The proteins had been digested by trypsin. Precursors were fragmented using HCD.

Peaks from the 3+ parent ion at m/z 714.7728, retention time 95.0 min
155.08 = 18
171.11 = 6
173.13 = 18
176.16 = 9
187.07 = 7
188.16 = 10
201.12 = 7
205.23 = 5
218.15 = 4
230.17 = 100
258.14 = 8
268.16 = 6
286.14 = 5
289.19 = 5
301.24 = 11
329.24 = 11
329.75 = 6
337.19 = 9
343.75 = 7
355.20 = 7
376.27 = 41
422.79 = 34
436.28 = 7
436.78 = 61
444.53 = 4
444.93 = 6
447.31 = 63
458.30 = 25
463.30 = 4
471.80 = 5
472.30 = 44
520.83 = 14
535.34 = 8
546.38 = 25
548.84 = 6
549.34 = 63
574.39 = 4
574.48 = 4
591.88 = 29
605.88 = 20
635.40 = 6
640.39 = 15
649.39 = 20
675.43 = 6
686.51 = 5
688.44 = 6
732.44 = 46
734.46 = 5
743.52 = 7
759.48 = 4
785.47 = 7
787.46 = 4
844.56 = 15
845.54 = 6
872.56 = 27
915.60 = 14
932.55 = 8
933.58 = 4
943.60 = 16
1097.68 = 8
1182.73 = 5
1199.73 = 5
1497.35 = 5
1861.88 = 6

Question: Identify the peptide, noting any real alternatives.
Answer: (tmt)-VK(tmt)GEAPGLSIGEVAK(tmt)
How sure: almost certain

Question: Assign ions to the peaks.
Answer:
| m/z | ion |
|---|---|
| 230.17 | intact tag |
| 447.31 | y2 |
| 549.34 | b7²⁺ |
| 436.78 | b4²⁺ |
| 732.44 | y5 |
| 472.30 | b5²⁺ |
| 376.27 | y1 |
| 872.56 | b4 |
| 546.38 | y3 |
| 649.39 | b9²⁺ |
| 605.88 | b8²⁺ |
| 173.13 | LS-CO internal |
| 155.08 | PG internal |
| 943.60 | b5 |
| 844.56 | a4 |
| 640.39 | b9-H2O²⁺ |
| 915.60 | a5 |
| 520.83 | b6²⁺ |
| 301.24 | a1 |
| 329.24 | b1 |
| 258.14 | GLS internal |
| 1097.68 | b7 |
| 932.55 | y7 |
| 343.75 | b2²⁺ |
| 743.52 | b3 |
| 187.07 | GE internal |
| 201.12 | LS internal |
| 355.20 | PGLS internal |
| 845.54 | y6 |
| 675.43 | y4 |
| 171.11 | GL internal |
| 268.16 | PGL internal |
| 286.14 | GEV internal |
| 1199.73 | y10 |
| 463.30 | b5-H2O²⁺ |

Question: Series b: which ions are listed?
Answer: b1, b2, b3, b4, b5, b6, b7, b8 and b9.

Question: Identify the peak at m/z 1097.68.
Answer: Assignment for m/z 1097.68: b7, i.e. the first 7 residues (VKGEAPG), charge 1+.

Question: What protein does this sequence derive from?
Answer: High mobility group-T protein-like (LOC115594324, A0A671YGC2), residues 112 to 126.

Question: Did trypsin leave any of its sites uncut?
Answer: Missed cleavage count: 1; located after K2.